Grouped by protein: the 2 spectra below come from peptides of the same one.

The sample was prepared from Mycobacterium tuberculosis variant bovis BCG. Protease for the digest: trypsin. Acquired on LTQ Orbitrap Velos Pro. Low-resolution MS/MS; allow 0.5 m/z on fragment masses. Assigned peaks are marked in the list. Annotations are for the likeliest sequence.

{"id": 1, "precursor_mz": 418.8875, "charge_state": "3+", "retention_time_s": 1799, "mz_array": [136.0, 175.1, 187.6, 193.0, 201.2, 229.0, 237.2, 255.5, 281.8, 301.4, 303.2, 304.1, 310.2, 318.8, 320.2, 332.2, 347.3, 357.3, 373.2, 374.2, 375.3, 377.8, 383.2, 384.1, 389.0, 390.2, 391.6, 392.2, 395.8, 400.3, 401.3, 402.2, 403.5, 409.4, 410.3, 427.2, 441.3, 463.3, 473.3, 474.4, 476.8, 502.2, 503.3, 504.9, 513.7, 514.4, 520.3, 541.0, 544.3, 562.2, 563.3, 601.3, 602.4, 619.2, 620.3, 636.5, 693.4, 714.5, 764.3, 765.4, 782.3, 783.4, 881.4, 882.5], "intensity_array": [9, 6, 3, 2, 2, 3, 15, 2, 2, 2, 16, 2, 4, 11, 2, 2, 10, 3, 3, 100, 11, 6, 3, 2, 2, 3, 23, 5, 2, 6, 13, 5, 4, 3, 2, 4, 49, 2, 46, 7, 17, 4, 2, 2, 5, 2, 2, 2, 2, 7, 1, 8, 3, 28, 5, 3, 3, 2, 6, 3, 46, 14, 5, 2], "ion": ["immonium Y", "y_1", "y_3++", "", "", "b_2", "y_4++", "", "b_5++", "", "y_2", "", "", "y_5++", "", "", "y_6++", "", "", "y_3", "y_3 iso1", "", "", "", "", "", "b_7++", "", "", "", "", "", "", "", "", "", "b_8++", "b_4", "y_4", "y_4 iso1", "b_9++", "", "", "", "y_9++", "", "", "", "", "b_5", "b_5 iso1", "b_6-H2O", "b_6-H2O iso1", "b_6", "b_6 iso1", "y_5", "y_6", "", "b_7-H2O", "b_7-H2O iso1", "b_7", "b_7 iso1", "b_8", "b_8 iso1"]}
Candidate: VESFVGYVAQR
Confidence in the match: 0.99

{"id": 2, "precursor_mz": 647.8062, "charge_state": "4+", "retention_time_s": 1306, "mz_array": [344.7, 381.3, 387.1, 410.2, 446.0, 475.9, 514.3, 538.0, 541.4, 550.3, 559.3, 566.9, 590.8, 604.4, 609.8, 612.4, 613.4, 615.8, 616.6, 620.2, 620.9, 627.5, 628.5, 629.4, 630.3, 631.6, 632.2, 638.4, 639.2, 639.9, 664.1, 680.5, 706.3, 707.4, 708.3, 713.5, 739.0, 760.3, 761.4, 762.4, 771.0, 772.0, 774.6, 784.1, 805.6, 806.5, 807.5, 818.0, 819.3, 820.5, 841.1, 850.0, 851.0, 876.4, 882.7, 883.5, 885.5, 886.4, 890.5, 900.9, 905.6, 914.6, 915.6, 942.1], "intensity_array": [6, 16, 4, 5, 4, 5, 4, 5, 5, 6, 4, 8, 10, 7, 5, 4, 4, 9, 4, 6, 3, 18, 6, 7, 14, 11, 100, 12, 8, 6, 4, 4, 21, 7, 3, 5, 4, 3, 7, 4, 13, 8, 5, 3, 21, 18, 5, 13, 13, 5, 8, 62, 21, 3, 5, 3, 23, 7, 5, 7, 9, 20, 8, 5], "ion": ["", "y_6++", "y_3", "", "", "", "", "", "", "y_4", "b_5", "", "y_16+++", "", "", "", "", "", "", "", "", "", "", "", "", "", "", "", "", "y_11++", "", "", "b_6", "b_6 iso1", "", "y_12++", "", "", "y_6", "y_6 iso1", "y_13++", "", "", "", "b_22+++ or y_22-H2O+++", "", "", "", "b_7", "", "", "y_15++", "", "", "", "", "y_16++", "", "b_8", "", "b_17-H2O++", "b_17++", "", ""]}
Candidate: RLTTSM[Oxidation]LASADM[Oxidation]AHATHPNYPDR
Confidence in the match: 0.99

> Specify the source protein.
Probable M18 family aminopeptidase 2 (apeB, P9WHT1).

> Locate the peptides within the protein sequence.
VESFVGYVAQR (179-189), RLTTSMLASADMAHATHPNYPDR (300-322).

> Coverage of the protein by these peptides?
34 of 433 amino acid residues (8%).